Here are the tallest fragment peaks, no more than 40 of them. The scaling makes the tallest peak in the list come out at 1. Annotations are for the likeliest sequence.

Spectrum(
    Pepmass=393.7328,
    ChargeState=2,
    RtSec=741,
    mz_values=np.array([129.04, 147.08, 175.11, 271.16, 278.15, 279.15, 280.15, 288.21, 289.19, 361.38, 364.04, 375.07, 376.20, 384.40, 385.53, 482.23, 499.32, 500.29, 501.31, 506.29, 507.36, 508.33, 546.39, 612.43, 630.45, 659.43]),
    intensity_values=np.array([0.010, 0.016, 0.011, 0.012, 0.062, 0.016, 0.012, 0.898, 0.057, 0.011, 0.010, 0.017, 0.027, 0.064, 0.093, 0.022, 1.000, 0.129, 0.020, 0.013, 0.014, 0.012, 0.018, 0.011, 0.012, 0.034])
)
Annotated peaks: y2 +LR at 288.21, b4 at 384.40, b5 +D at 499.32, b5-NH3 at 482.23
Assignment: RIGGDLR
Match probability: 98%
Modified residues: none
Molecular formula: C32H59N13O10
Monoisotopic mass: 785.4508 Da
Matched intensity: 76%
Bond coverage: 2 of 6

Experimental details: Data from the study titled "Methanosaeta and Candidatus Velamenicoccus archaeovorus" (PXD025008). Conditions of this sample: run type: fraction series; organism: Methanosaeta and Candidatus Velamenicoccus archaeovorus (enrichment culture); material: cells; medium: methanogenic medium with limonene as carbon source; extract: 10 000 S pellet (10kS cells); fraction: gel slice 04. The sample was digested using trypsin. MS instrument: LTQ Orbitrap Velos | fragmentation: CID. Fragment masses are of low resolution, good to about 0.5 m/z.